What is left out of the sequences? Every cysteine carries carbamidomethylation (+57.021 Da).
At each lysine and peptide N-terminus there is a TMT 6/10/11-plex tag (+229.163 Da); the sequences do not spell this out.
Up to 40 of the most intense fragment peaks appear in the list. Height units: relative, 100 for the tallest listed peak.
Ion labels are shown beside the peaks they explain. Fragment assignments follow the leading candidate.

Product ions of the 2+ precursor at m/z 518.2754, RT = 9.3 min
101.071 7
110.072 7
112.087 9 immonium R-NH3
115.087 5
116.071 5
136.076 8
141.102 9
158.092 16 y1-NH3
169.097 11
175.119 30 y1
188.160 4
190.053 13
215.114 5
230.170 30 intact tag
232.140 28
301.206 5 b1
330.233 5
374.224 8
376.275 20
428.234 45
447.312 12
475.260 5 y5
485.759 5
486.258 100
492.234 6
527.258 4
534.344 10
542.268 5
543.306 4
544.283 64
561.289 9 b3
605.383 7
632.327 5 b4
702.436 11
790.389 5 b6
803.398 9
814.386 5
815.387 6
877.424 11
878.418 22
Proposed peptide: AMEATGAR (prob. 0.90)
Modifications: only the fixed ones | Elemental formula: C39[13C]4H75N12[15N]O14S | Calculated monoisotopic mass: 1034.5382 Da | Intensity explained: 20% | Source protein: HECT-type E3 ubiquitin transferase (HERC1, A0A8V1A1N8) | Taxon: Gallus gallus | Residues the ladder does not order: M2-E3, T5-G6

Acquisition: The biological source of the sample is Gallus gallus. Experimental condition: strain: specific-pathogen-free chicken; material: bursa of Fabricius; fraction: 8. Proteins were cut into peptides with trypsin. Fragmentation: HCD; instrument: Q Exactive Plus.